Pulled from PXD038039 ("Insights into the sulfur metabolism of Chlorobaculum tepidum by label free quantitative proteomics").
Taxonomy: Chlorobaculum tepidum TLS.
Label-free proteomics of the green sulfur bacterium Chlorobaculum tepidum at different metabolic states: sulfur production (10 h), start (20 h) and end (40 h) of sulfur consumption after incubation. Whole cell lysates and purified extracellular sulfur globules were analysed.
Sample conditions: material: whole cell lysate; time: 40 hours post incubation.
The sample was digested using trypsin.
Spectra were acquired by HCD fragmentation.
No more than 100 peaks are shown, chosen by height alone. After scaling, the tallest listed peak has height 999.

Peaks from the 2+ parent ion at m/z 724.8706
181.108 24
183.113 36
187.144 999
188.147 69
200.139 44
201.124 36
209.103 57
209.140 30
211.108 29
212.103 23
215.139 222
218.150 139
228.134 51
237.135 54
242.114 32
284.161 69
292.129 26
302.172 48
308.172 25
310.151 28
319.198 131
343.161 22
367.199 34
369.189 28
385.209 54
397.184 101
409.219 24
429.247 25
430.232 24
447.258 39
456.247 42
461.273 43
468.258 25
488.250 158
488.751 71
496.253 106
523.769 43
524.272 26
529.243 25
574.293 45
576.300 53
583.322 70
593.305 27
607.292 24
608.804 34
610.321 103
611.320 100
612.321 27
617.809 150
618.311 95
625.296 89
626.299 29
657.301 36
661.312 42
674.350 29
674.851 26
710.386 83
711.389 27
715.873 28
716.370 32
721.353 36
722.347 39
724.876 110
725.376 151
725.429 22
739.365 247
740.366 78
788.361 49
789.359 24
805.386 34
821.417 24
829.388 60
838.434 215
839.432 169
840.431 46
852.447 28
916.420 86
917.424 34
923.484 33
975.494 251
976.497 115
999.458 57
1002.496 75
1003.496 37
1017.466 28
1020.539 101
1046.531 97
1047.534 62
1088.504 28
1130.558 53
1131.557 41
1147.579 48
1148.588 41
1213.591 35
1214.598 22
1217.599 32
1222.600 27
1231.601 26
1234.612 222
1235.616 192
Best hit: TISTAHVEYQTAK
Probability correct: 99%
Lower-ranked matches: -
Mods: none
Formula: C63H101N17O22
Monoisotopic mass: 1447.7307 Da
Intensity explained: 78%
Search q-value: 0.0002
Taxon: Chlorobaculum tepidum
Residues the ladder does not order: A12-K13
Peak annotations: a(2) (187.14), y(8) (975.49), y(6) (739.37), y(11) (1234.61), b(2) (215.14), y(7) (838.43), y(11) 13C (1235.62), y(7) 13C (839.43), y(8)²⁺ (488.25), precursor²⁺ 13C (725.38), y(11)²⁺ (617.81), y(2) (218.15), y(3) (319.20), y(8) 13C (976.50), precursor²⁺ (724.88), y(5) (610.32), internal STAH (397.18), y(9) (1046.53), y(11)²⁺ 13C (618.31), b(7) (710.39), y(6) 13C (740.37), b(9) (1002.50), y(8)²⁺ 13C (488.75), a(2) 13C (188.15), b(3)-H2O (284.16), y(9) 13C (1047.53), internal AH (209.10), b(4)-H2O (385.21), internal HV (237.14), b(10) (1130.56), b(3) (302.17), y(10) (1147.58), y(7) 13C2 (840.43), y(10)²⁺ (574.29), y(2)-H2O (200.14), y(9)²⁺ (523.77), b(5)-H2O (456.25), y(10) 13C (1148.59), b(10) 13C (1131.56), y(4) (447.26), b(9) 13C (1003.50), y(6)-H2O (721.35), y(2)-NH3 (201.12), b(11)-H2O (1213.59), y(11)-H2O²⁺ (608.80), precursor-H2O²⁺ 13C (716.37), internal HV-CO (209.14), y(12)²⁺ (674.35), precursor-H2O²⁺ (715.87), internal TAH (310.15), b(6)-H2O (593.31), b(7) 13C (711.39), y(12)²⁺ 13C (674.85), y(9)²⁺ 13C (524.27), internal YQ (292.13), b(11) (1231.60), internal AHV (308.17), y(4)-H2O (429.25), internal HVEY (529.24), internal TAHV (409.22), b(8)-H2O (821.42), y(4)-NH3 (430.23), internal AH-CO (181.11), b(11)-H2O 13C (1214.60)